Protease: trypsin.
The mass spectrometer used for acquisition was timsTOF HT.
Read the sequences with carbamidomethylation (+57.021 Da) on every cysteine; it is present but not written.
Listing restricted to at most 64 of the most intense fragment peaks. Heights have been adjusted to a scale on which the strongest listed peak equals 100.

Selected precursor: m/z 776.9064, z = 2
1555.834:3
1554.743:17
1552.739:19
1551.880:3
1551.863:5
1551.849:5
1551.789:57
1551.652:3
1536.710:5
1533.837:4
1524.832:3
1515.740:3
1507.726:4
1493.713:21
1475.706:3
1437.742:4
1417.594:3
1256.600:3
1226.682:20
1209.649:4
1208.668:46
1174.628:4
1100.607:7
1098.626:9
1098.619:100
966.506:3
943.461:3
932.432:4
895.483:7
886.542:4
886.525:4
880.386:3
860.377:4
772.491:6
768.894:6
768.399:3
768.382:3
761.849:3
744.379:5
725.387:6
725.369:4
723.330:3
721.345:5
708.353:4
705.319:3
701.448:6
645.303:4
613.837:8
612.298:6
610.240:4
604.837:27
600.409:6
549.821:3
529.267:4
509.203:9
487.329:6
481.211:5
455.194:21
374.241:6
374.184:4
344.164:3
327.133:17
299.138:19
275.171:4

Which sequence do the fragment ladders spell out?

Precursor m/z 776.9064, charge 2+, neutral mass 1551.798 Da.

y-ion series, C-terminus onward, starting at 19.018 (water plus a proton):
y 275.171: +256.153 = perhaps K + Q (order unknown)
y 374.241: +99.070 = V
y 487.329: +113.088 = L/I
y 600.409: +113.080 = L/I
y 701.448: +101.039 = T
y 772.491: +71.043 = A
y 886.542: +114.051 = N
y 1098.619: +212.077 = perhaps D + P (order unknown)
y 1226.682: +128.063 = Q
What is left from the last y ion to MH+: 326.12 = possibly Y + Y

b series, reading in from the N-terminus, initial value a proton (1.007):
b2 327.133: +326.126 = possibly Y + Y
b3 455.194: +128.061 = Q

Sequence with mass gaps: <326.126>Q<212.077>NATLLV<256.153>. Each L may be isoleucine.

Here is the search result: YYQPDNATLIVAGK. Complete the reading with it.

The gap of 326.126 is YY, calculated 326.127.
The gap of 212.077 is PD, calculated 212.080.
The gap of 256.153 is AGK, calculated 256.154.
The whole peptide comes to 1551.793 Da, against 1551.798 measured.

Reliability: 0.99
Peak identities: 275.171 [y3] | 299.138 [a2] | 327.133 [b2] | 374.241 [y4] | 455.194 [b3] | 487.329 [y5] | 549.821 [y11(2+)] | 600.409 [y6] | 604.837 [y12-H2O(2+)] | 612.298 [int. PDNATL] | 613.837 [y12(2+)] | 701.448 [y7] | 768.399 [precursor-NH3(2+)] | 772.491 [y8] | 886.542 [y9] | 1098.619 [y11] | 1208.668 [y12-H2O] | 1209.649 [y12-NH3] | 1226.682 [y12]